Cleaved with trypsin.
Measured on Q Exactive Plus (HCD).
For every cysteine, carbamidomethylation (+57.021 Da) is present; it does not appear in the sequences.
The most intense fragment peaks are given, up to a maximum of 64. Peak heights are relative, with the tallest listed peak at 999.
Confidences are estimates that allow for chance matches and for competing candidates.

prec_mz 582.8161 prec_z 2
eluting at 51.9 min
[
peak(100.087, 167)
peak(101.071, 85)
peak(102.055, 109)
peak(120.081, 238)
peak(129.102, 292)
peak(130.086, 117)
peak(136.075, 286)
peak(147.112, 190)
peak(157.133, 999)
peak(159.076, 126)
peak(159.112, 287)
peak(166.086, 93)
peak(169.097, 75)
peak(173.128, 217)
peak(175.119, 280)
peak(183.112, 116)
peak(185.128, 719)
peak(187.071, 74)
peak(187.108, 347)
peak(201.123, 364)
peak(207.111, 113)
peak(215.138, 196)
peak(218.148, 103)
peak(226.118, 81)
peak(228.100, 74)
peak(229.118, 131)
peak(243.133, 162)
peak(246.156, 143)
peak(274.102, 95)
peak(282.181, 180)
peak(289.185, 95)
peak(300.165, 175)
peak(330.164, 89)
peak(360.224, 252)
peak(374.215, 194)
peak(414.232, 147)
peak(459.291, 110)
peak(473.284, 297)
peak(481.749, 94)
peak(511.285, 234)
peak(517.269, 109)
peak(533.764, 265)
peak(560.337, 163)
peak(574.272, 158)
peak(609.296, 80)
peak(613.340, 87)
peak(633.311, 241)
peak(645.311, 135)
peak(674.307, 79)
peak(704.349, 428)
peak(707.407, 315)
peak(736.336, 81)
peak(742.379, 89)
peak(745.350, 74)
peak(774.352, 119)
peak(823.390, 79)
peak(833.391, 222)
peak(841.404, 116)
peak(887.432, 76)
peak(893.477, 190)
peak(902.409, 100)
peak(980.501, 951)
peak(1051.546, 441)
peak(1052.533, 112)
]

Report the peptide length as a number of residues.
It contains 12 residues.

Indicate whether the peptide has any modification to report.
None to report.

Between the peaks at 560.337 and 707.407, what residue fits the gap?
The interval measures 147.070 and matches phenylalanine (F), residue mass 147.068.

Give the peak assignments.
y1 +K = 147.112 | y2 +A = 218.148 | y3 +A = 289.185 | y4 +A = 360.224 | y5 +V = 459.291 | y6 +T = 560.337 | y7 +F = 707.407 | y9 +GE = 893.477 | y10 +S = 980.501 | y11 +A = 1051.546 | b2 +IA = 185.128 | y1-H2O = 129.102 | y1-NH3 = 130.086 | y2-NH3 = 201.123 | y10-H2O(2+) = 481.749 | y11-H2O(2+) = 517.269 | a2 = 157.133 | internal AS = 159.076 | internal GE = 187.071 | internal SGE = 274.102 | E immonium = 102.055 | F immonium = 120.081

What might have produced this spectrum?
IASGEFTVAAAK
Confidence: high

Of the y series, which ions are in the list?
y1, y2, y3, y4, y5, y6, y7, y9, y10 and y11.

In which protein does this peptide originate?
Cytochrome P450 (Mp_4g11500, A0AAF6B8U3), residues 95 to 106; the same sequence is also encoded elsewhere (other genes: 1).